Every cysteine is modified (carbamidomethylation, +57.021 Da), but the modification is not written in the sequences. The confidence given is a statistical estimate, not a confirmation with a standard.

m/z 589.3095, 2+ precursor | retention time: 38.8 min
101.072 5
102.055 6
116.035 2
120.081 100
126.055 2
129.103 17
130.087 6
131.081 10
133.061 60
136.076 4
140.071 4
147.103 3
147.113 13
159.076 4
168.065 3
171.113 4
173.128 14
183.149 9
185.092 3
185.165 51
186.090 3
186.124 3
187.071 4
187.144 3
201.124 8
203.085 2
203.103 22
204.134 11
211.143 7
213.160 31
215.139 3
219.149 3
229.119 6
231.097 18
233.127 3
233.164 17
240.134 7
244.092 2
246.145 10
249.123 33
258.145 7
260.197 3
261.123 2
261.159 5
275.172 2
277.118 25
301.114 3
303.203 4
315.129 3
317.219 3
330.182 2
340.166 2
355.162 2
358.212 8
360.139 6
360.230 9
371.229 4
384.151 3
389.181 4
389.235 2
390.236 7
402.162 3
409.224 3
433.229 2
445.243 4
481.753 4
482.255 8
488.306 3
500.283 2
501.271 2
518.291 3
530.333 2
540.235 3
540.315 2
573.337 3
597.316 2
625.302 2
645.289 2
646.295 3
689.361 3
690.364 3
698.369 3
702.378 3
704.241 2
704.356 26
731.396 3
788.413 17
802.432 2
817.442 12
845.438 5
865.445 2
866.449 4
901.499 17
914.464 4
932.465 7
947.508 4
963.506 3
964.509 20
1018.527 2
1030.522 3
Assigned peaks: 147.113 -> y(1) | 260.197 -> y(2) | 389.235 -> y(3) | 488.306 -> y(4) | 731.396 -> y(6) | 788.413 -> y(7) | 901.499 -> y(8) | 277.118 -> b(2) | 129.103 -> y(1)-H2O | 130.087 -> y(1)-NH3 | 371.229 -> y(3)-H2O | 249.123 -> a(2) | 301.114 -> int(GNE) | 102.055 -> E immonium | 120.081 -> F immonium
Possible identities:
#1 FEIGNEVELK - near certain, 99%
Cleavages seen: 7 of 9
Neutral mass: 1176.604 Da

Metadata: Cleavage enzyme: trypsin. Instrument: Q Exactive HF, HCD.